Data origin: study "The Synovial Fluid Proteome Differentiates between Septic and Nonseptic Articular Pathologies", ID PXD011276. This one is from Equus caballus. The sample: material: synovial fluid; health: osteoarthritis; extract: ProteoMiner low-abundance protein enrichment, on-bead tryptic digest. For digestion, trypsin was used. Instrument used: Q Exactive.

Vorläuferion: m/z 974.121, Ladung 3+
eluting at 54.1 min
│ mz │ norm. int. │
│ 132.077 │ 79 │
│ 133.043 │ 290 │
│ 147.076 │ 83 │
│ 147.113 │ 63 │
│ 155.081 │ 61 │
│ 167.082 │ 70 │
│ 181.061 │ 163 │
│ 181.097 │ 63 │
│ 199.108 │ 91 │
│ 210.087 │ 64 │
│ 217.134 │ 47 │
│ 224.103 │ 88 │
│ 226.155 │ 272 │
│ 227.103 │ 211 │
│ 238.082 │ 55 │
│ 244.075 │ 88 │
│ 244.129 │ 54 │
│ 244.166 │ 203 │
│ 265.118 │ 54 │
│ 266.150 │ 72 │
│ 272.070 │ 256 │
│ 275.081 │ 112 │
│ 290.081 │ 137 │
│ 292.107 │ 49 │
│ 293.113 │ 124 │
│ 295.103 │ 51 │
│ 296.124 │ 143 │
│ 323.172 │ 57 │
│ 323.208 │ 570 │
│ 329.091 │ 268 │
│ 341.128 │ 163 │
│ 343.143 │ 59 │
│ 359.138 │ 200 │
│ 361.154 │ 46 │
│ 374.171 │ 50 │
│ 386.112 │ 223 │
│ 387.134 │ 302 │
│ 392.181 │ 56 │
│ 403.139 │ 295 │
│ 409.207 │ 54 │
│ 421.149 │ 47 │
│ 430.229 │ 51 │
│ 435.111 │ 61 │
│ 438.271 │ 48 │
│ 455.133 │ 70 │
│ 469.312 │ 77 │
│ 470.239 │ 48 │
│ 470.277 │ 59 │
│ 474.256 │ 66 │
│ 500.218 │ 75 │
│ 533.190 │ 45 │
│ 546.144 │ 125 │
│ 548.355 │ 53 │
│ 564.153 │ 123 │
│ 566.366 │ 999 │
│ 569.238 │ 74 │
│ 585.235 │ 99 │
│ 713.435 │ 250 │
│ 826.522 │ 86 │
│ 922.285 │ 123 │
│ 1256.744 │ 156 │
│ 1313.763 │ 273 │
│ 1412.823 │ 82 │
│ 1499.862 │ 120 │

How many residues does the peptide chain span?
Peptide length = 26 residues.

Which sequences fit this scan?
EC(+57.02)GGC(+57.02)PTC(+57.02)PEC(+57.02)LSVGPSVFIFPPKPK
Chance of being right: 99%

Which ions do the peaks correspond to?
y1 (147.11) | y2 (244.17) | y4 (469.31) | y5 (566.37) | y6 (713.44) | y7 (826.52) | y11 (1256.74) | y12 (1313.76) | y13 (1412.82) | y14 (1499.86) | b2 (290.08) | b5 (564.15) | b8 (922.29) | y2-H2O (226.16) | b2-H2O (272.07) | b3-H2O (329.09) | b4-H2O (386.11) | b5-H2O (546.14) | int. GP (155.08) | int. PT-H2O (181.10) | int. PT (199.11) | int. PE (227.10) | int. SVG (244.13) | int. C(+57.02)GG (275.08) | int. PPK (323.21) | int. C(+57.02)PT-H2O (341.13) | int. C(+57.02)LS-H2O (343.14) | int. C(+57.02)PT (359.14) | int. C(+57.02)LS (361.15) | int. C(+57.02)PE (387.13) | int. C(+57.02)GGC(+57.02) (435.11) | int. FPPK (470.28) | int. PEC(+57.02)L (500.22) | int. PTC(+57.02)PE (585.24) | immonium C(cam) (133.04)

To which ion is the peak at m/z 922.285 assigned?
The m/z 922.285 peak is b8, meaning the first 8 residues (ECGGCPTC), charge 1+.

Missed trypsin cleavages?
No missed cleavages.

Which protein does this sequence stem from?
Ig-like domain-containing protein (H9GZT5), residues 198 to 223; number of other genes with the same peptide: 1.